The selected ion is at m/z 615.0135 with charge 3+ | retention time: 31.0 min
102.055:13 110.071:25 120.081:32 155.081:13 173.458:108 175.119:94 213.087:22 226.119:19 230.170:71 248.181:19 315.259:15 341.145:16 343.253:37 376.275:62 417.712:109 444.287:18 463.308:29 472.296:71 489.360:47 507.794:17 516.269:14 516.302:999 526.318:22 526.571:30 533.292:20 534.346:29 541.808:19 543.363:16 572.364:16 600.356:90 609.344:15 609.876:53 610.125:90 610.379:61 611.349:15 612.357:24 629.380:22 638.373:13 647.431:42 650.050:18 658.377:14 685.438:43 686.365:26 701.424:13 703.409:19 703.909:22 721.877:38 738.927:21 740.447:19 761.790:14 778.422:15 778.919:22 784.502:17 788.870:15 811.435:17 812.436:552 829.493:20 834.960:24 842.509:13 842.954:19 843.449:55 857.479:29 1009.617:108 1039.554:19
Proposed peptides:
1) [TMT6plex]-LEQPDPGAVAAAAILR with a sodium ion in place of a proton (+21.982 Da) (unlocalised)	0.90
Source protein: Triokinase/FMN cyclase (TKFC, Q3LXA3)
Organism: Homo sapiens
Measured neutral mass: 1842.019 Da
Identified fragments:
  1009.617 y11+
  175.119 y1+
  600.356 b3+
  472.296 b2+
  230.170 tag ion
  685.438 y7+
  343.253 b1+
  686.365 y14++
  784.502 y8+
  572.364 a3+
  543.363 y5+
  315.259 a1+
  609.344 precursor-NH3+++
  102.055 immonium E

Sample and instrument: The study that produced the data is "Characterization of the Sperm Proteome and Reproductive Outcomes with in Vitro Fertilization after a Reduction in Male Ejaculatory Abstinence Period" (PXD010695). The origin of the sample is Homo sapiens. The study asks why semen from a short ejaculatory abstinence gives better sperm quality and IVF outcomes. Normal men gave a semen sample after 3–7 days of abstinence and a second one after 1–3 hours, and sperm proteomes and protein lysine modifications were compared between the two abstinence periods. Sample conditions: material: sperm from semen; clinical group: normal. The peptides come from proteins digested with trypsin. The mass spectrometer used was Orbitrap Fusion, with HCD as the fragmentation method.